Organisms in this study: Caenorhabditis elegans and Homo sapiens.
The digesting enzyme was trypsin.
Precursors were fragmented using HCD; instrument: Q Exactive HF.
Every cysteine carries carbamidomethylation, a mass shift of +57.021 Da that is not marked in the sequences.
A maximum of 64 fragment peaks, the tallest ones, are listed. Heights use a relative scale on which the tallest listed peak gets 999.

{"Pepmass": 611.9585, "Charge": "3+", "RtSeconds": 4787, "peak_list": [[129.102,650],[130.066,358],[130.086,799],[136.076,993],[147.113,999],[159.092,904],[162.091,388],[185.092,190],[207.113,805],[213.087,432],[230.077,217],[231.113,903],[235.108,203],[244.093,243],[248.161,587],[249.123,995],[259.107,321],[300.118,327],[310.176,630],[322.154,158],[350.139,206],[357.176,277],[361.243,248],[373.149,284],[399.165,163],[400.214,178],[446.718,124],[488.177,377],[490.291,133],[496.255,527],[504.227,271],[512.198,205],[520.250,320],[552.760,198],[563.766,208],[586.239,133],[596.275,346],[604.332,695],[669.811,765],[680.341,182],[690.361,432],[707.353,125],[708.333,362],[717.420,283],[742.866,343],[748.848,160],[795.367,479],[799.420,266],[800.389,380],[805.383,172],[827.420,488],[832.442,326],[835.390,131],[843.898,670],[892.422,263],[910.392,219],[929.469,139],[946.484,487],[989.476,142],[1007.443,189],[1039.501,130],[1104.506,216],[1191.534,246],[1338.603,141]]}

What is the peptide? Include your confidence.
1. FSDALRHPDSPDWYK - 99%

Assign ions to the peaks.
- y1, 147.113
- y2, 310.176
- y3, 496.255
- y5, 708.333
- y6, 795.367
- y7, 910.392
- y8, 1007.443
- y8^2+, 504.227
- y11^2+, 707.353
- y12^2+, 742.866
- y13^2+, 800.389
- y14^2+, 843.898
- b2, 235.108
- b3, 350.139
- b6, 690.361
- b7, 827.420
- b9, 1039.501
- b9^2+, 520.250
- b10^2+, 563.766
- b12, 1338.603
- b12^2+, 669.811
- y1-H2O, 129.102
- y1-NH3, 130.086
- y14-NH3^2+, 835.390
- a2, 207.113
- a7, 799.420
- SP internal, 185.092
- PD internal, 213.087
- PDS internal, 300.118
- PDW internal, 399.165
- PDSPD internal, 512.198
- Imm-Y, 136.076
- Imm-W, 159.092
Apparently also in the isolation window: EFNDINEITK, 2+, precursor 611.80. Ions: y2 248.161, y3 361.243, y4 490.291, y5 604.332, y7 832.442, y8 946.484